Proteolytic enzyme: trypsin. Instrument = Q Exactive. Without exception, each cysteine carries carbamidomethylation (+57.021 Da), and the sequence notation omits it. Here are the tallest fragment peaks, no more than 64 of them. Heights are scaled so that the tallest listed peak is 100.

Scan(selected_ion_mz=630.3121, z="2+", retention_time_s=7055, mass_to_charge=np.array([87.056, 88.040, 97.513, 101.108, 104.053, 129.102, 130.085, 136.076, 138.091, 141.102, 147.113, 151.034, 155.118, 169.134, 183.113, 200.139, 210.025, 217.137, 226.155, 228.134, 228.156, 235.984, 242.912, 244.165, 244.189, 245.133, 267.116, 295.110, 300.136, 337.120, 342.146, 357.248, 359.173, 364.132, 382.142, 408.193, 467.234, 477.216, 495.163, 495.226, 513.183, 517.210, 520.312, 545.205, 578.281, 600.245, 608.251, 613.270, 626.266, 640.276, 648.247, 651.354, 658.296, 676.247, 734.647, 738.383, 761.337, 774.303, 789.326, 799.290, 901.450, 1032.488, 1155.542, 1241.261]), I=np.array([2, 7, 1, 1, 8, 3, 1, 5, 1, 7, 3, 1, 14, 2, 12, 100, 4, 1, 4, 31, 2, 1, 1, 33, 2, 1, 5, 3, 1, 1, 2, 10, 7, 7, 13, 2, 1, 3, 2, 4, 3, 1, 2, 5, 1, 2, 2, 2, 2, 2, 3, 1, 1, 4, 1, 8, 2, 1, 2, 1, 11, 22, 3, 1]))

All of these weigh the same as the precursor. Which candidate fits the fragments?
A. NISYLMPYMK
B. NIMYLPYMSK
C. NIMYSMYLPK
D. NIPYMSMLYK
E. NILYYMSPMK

C, that is, NIMYSMYLPK.

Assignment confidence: confident
Assignments:
87.056,a1
101.108,immonium K
104.053,immonium M
129.102,y1-H2O
130.085,y1-NH3
136.076,immonium Y
147.113,y1
200.139,a2
217.137,internal IM-CO
226.155,y2-H2O
228.134,b2
244.165,y2
245.133,internal IM
267.116,internal MY-CO
295.110,internal MY
342.146,b3-NH3
357.248,y3
359.173,b3
364.132,internal MYS-H2O
382.142,internal MYS
408.193,internal IMY
495.226,internal IMYS
513.183,internal MYSM
520.312,y4
545.205,internal YSMY
651.354,y5
738.383,y6
901.450,y7
1032.488,y8